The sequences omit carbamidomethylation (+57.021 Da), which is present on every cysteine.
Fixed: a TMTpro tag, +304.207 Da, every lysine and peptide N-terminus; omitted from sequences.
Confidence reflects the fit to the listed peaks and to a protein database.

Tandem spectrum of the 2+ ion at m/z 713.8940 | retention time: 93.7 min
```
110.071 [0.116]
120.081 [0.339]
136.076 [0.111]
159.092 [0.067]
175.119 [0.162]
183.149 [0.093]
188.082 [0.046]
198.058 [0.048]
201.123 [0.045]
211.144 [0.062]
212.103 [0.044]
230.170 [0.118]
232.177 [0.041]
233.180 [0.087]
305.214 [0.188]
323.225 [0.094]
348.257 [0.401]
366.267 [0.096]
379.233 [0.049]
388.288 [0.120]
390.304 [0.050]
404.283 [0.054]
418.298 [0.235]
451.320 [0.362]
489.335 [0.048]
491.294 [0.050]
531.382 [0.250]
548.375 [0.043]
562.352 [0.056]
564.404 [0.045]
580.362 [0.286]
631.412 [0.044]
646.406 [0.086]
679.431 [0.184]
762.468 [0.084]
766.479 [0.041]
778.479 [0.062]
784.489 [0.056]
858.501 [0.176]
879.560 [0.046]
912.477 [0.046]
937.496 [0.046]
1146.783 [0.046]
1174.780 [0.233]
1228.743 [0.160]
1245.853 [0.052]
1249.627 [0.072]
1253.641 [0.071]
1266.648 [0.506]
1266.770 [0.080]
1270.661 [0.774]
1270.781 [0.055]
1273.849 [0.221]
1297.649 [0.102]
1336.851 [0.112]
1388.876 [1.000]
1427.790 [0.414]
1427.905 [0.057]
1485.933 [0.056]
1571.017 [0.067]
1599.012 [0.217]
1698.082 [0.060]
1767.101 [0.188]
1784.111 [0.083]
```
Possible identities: {"WFWSIVER": "90%"}
Matched intensity: 9% | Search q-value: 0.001 | Precursor neutral mass: 1425.773 Da
Peaks accounted for:
```
110.071 [0.116] (unassigned)
120.081 [0.339] (F immonium)
136.076 [0.111] (unassigned)
159.092 [0.067] (W immonium)
175.119 [0.162] (y1)
183.149 [0.093] (unassigned)
188.082 [0.046] (unassigned)
198.058 [0.048] (unassigned)
201.123 [0.045] (unassigned)
211.144 [0.062] (unassigned)
212.103 [0.044] (unassigned)
230.170 [0.118] (unassigned)
232.177 [0.041] (unassigned)
233.180 [0.087] (unassigned)
305.214 [0.188] (whole tag)
323.225 [0.094] (unassigned)
348.257 [0.401] (unassigned)
366.267 [0.096] (unassigned)
379.233 [0.049] (unassigned)
388.288 [0.120] (unassigned)
390.304 [0.050] (unassigned)
404.283 [0.054] (unassigned)
418.298 [0.235] (unassigned)
451.320 [0.362] (unassigned)
489.335 [0.048] (unassigned)
491.294 [0.050] (b1)
531.382 [0.250] (unassigned)
548.375 [0.043] (unassigned)
562.352 [0.056] (unassigned)
564.404 [0.045] (unassigned)
580.362 [0.286] (unassigned)
631.412 [0.044] (unassigned)
646.406 [0.086] (unassigned)
679.431 [0.184] (unassigned)
762.468 [0.084] (unassigned)
766.479 [0.041] (unassigned)
778.479 [0.062] (unassigned)
784.489 [0.056] (unassigned)
858.501 [0.176] (unassigned)
879.560 [0.046] (unassigned)
912.477 [0.046] (unassigned)
937.496 [0.046] (unassigned)
1146.783 [0.046] (unassigned)
1174.780 [0.233] (unassigned)
1228.743 [0.160] (unassigned)
1245.853 [0.052] (unassigned)
1249.627 [0.072] (unassigned)
1253.641 [0.071] (unassigned)
1266.648 [0.506] (unassigned)
1266.770 [0.080] (unassigned)
1270.661 [0.774] (unassigned)
1270.781 [0.055] (unassigned)
1273.849 [0.221] (unassigned)
1297.649 [0.102] (unassigned)
1336.851 [0.112] (unassigned)
1388.876 [1.000] (unassigned)
1427.790 [0.414] (unassigned)
1427.905 [0.057] (unassigned)
1485.933 [0.056] (unassigned)
1571.017 [0.067] (unassigned)
1599.012 [0.217] (unassigned)
1698.082 [0.060] (unassigned)
1767.101 [0.188] (unassigned)
1784.111 [0.083] (unassigned)
```

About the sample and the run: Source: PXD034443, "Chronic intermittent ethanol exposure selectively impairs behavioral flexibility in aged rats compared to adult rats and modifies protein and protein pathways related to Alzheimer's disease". Sample from Rattus norvegicus. Recorded for this sample: material: hippocampus; time: aged (70 weeks old at start); tmt mix: ethanol gavage and water gavage rats; fraction: 22. The protein sample was treated with trypsin for digestion. Analysis was carried out on Q Exactive HF.